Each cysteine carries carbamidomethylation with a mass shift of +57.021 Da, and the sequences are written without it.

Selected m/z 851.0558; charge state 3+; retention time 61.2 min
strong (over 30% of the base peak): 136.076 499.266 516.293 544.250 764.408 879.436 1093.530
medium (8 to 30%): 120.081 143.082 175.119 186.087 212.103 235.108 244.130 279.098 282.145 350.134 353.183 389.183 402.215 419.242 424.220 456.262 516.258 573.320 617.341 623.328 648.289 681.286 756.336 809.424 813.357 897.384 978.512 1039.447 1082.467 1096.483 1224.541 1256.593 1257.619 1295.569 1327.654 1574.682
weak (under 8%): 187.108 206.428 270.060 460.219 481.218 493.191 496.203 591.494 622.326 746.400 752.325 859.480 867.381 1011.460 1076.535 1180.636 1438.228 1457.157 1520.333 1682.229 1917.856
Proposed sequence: (+43.01)-VTYHPDGPEGQAYDVDFTPPFR
Confidence: 99%
Other candidates: -
Modifications: carbamylation on the N-terminus
Formula: C116H159N29O37
Precursor error: +0.2 ppm
Matched intensity: 75%
Bonds covered: 17 of 21
From protein: Lysine--tRNA ligase (KARS1, Q15046)
Position in protein: 371-392
Organism: Homo sapiens
Precursor neutral mass: 2550.146 Da
Fragment ions:
- y4, 516.293
- Imm-Y, 136.076
- y7, 879.436
- y6, 764.408
- y9, 1093.530
- y4-NH3, 499.266
- b4, 544.250
- y5, 617.341
- b7, 813.357
- y8, 978.512
- b9, 1039.447
- b12, 1295.569
- y10, 1256.593
- internal-AYD, 350.134
- y1, 175.119
- b1, 143.082
- Imm-F, 120.081
- b11, 1224.541
- y3, 419.242
- b10, 1096.483
- y11, 1327.654
- internal-GQ, 186.087
- y3-NH3, 402.215
- b3-H2O, 389.183
- b12++, 648.289
- a4, 516.258
- b6, 756.336
- internal-AY, 235.108
- internal-YD, 279.098
- b2, 244.130
- internal-YDVD, 493.191
- internal-PDGPE, 496.203
- a9, 1011.460
- y6-H2O, 746.400

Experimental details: Derived from Homo sapiens. Recorded for this sample: clinical group: histologically normal; time: adult; material: monocytes; extract: basic reversed-phase peptide fractionation; method: basic reversed-phase fractionation, LTQ Orbitrap Elite; fraction: 09. The digest was prepared with trypsin. Fragmented by HCD.